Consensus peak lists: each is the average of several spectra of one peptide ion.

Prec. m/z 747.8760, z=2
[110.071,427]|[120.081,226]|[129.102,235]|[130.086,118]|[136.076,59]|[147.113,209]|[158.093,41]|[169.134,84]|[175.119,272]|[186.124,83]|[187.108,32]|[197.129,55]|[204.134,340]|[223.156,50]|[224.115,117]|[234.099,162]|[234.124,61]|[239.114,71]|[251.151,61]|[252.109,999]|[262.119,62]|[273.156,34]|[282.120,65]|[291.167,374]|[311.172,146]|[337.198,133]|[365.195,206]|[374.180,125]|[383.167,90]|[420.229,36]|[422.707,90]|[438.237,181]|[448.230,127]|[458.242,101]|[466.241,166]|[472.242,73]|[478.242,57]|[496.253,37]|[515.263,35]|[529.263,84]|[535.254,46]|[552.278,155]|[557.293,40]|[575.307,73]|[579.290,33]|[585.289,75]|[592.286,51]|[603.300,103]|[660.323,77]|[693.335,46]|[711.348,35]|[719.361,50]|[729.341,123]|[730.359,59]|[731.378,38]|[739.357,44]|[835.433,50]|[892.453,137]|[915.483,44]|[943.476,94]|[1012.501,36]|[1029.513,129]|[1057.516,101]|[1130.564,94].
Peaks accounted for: 110.071 imm. H, 120.081 imm. F, 129.102 y1-H2O, 130.086 y1-NH3, 147.113 y1, 169.134 int(PV-CO), 186.124 y2-H2O, 187.108 y2-NH3, 197.129 int(PV), 204.134 y2, 223.156 int(HL-CO), 224.115 a3, 234.099 b3-H2O, 234.124 int(NF-CO), 239.114 int(TH), 251.151 int(HL), 252.109 b3, 262.119 int(NF), 273.156 y3-H2O, 282.120 int(HGS), 291.167 y3, 311.172 int(PVN), 337.198 a4, 365.195 b4, 374.180 b8²⁺, 383.167 int(THGS), 420.229 y4-H2O, 422.707 b9²⁺, 438.237 y4, 448.230 b5-H2O, 458.242 int(PVNF), 466.241 b5, 472.242 b10²⁺, 515.263 y10²⁺, 529.263 b11²⁺, 535.254 y5-NH3, 552.278 y5, 575.307 a6, 585.289 b6-H2O, 603.300 b6, 660.323 b7, 719.361 y14²⁺, 729.341 b8-H2O, 731.378 y7-NH3, 739.357 p-NH3²⁺, 835.433 y8, 892.453 y9, 915.483 a10, 943.476 b10, 1029.513 y10, 1057.516 b11, 1130.564 y11
Hits:
1. GGHLTHGSPVNFSGK	99%
Modified residues: none; Formula: C65H99N21O20; Calculated monoisotopic mass: 1493.7375 Da; Explained intensity: 90%; Source protein: Serine hydroxymethyltransferase (glyA, P0A825); Location: 124-138; Taxon: Escherichia coli

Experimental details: Origin (species): Escherichia coli. Ion dissociation was performed by HCD.